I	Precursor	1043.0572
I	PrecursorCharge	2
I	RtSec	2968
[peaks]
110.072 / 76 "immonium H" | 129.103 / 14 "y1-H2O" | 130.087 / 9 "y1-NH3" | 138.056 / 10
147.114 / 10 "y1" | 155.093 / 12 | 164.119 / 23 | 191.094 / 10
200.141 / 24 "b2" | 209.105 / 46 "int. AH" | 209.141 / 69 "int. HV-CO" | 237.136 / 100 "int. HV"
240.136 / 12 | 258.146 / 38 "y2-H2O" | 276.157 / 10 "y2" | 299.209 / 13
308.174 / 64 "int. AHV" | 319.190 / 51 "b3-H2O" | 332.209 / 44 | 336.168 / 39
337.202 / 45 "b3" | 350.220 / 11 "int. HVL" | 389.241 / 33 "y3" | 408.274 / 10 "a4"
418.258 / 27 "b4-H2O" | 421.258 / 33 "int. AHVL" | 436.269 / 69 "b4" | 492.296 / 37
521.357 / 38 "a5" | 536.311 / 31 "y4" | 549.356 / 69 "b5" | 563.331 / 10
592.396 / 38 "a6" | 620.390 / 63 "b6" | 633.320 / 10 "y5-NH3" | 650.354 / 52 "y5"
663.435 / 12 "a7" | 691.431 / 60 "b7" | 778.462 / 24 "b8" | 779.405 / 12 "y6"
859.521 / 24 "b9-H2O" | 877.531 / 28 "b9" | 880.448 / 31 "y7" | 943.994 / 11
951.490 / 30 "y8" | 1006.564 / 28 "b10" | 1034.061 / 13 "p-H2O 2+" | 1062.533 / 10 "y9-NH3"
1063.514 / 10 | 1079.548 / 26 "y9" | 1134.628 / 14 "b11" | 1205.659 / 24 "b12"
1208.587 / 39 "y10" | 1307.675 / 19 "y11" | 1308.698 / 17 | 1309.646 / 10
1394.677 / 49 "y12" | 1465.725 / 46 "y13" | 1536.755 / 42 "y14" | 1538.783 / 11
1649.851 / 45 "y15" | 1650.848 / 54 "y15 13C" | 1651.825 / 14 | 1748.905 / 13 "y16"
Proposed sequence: KAHVLAASVEQATENFLEK - 70%; or KAHVLAASVEQATQ[+0.9840]NFLEK - 20%
More than one peptide fits the precursor and some of the fragments.
Neutral mass: 2084.100 Da

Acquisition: The sample analysed here came from Homo sapiens. The peptides result from digestion with trypsin. The fragmentation method was HCD.